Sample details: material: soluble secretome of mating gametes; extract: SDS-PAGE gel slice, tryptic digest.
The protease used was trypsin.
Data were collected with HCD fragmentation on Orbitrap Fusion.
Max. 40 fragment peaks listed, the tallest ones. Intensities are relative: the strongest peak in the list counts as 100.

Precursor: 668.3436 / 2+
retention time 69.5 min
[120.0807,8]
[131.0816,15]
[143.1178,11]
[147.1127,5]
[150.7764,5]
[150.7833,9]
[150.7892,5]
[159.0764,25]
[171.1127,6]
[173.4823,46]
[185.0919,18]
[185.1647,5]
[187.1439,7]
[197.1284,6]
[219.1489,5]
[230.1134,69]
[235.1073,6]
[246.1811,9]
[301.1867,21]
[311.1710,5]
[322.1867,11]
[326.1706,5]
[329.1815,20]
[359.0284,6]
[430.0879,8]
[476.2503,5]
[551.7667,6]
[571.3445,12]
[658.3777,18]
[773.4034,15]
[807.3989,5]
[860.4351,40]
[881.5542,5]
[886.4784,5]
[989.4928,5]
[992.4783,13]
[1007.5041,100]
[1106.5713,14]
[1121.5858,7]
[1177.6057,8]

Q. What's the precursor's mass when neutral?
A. 1334.673 Da, obtained as 2 × (m/z − 1.00728).

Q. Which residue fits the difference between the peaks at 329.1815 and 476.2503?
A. gap=147.0688; residue=phenylalanine (F); residue mass=147.0684

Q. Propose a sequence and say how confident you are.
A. SAAVFSDSPVEVK (almost certain)

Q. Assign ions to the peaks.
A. 120.0807 imm. F, 131.0816 a2, 143.1178 internal-AV-28, 147.1127 y1, 159.0764 b2, 171.1127 internal-AV, 185.0919 internal-SP, 197.1284 internal-PV, 230.1134 b3, 235.1073 internal-FS, 246.1811 y2, 301.1867 a4, 311.1710 b4-18, 326.1706 internal-PVE, 329.1815 b4, 476.2503 b5, 571.3445 y5, 658.3777 y6, 773.4034 y7, 860.4351 y8, 989.4928 y9-18, 1007.5041 y9, 1106.5713 y10, 1177.6057 y11

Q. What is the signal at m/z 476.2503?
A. You are looking at b5 at m/z 476.2503, which corresponds to the first 5 residues (SAAVF), charge 1+.

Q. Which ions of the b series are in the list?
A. b2, b3, b4 and b5.

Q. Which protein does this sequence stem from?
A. Uncharacterized protein (CHLRE_13g565650v5, A8HRQ4), residues 256 to 268.